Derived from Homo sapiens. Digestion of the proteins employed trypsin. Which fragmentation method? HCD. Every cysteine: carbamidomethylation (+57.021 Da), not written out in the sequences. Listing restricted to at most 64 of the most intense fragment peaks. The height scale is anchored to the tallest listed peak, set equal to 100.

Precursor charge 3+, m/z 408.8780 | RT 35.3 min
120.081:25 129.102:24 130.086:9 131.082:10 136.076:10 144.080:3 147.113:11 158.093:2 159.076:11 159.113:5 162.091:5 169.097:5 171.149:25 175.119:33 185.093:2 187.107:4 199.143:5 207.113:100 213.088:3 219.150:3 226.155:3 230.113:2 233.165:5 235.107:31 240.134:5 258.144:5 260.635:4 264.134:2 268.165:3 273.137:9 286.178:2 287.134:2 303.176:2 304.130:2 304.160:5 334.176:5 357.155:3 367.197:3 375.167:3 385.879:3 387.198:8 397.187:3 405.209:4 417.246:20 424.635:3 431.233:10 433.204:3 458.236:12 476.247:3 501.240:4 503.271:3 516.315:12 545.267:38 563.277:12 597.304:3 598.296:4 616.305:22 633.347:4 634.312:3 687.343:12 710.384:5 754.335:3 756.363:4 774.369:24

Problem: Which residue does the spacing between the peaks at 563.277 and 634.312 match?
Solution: With a residue mass of 71.037, alanine (A) matches the gap of 71.035.

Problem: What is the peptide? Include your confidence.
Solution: SFVVSAASATER (99%)

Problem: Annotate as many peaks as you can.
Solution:
120.081	immonium F
131.082	internal SA-CO
158.093	y1-NH3
159.076	internal SA
159.113	internal VS-CO
169.097	internal VS-H2O
171.149	internal VV-CO
175.119	y1
187.107	internal VS
199.143	internal VV
207.113	a2
230.113	y4-NH3++
235.107	b2
240.134	internal VSA-H2O
258.144	internal VSA
273.137	y5-H2O++
287.134	y2-NH3
304.160	y2
334.176	b3
387.198	y3-H2O
405.209	y3
458.236	y4-H2O
476.247	y4
545.267	y5-H2O
563.277	y5
616.305	y6-H2O
634.312	y6
687.343	y7-H2O
774.369	y8-H2O